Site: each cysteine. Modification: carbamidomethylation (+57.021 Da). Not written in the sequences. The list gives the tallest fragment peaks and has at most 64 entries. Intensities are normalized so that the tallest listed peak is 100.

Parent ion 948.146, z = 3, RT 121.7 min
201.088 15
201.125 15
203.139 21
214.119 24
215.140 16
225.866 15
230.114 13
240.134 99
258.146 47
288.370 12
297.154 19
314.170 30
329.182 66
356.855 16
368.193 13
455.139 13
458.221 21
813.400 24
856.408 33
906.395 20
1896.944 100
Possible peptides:
  (carb)-TLAEGQNVEFEIQDGQKGPAAVNVTAI [40%]
Measured neutral mass: 2841.416 Da
Peaks accounted for:
201.088,int. AE
201.125,int. VT
203.139,y2
214.119,int. NV
240.134,b2-H2O
258.146,b2
297.154,int. GPAA
314.170,int. LAE
329.182,b3
458.221,b4
856.408,b8

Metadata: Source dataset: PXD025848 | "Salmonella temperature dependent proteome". Source species: Salmonella enterica subsp. enterica serovar Typhimurium str. 14028S. The sample: strain: 14028s (NCTC 12023); genotype: wild type; material: whole cell lysate; treatment: growth temperature 20 °C; medium: LB medium. Digestion: trypsin. Recorded on Q Exactive.